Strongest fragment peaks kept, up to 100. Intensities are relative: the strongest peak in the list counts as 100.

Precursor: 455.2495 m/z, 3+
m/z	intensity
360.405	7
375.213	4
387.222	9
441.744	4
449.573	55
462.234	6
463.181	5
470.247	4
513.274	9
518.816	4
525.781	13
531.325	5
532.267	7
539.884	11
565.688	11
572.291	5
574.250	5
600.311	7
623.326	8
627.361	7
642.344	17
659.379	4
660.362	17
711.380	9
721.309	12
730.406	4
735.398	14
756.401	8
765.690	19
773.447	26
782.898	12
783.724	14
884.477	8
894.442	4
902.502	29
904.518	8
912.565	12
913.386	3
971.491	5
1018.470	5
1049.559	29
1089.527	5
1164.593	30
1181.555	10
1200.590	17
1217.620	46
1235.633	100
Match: KADFELERIDK
Confidence: more likely than not
Alternative assignments: KADFEIERIDK (less likely)
Measured neutral mass: 1362.727 Da
Fragment ions (first sequence):
y10 1235.633
prec-NH3+++ 449.573
b10 1217.620
y9 1164.593
y7 902.502
y8 1049.559
y6 773.447
y5 660.362
b10-NH3 1200.590
y6++ 387.222
y7-H2O 884.477
b10-H2O++ 600.311
b4 462.234
y4 531.325
b8-H2O 971.491
b5-NH3 574.250
ADFE internal 463.181

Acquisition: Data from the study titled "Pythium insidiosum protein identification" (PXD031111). Sample species: Pythium sp. PV So7. The study profiles the secreted/extracellular proteome (secretome) of the human and animal pathogenic oomycete Pythium insidiosum, strain Pi-S, a clinical isolate. Cell-free culture filtrates from cultures grown at ambient (25 °C) and body (37 °C) temperature were analysed in duplicate to find temperature-responsive secreted proteins. Cell-free culture filtrate from Sabouraud dextrose broth cultures (7 days), concentrated, separated by SDS-PAGE, gel lanes cut and in-gel trypsin digested; nano-LC C18 (45 min gradient), micrOTOF-Q II data-dependent MS/MS; Mascot search against the Pi-S genome. Protease for the digest: trypsin. Data were collected on Bruker Daltonics micrOTOF series.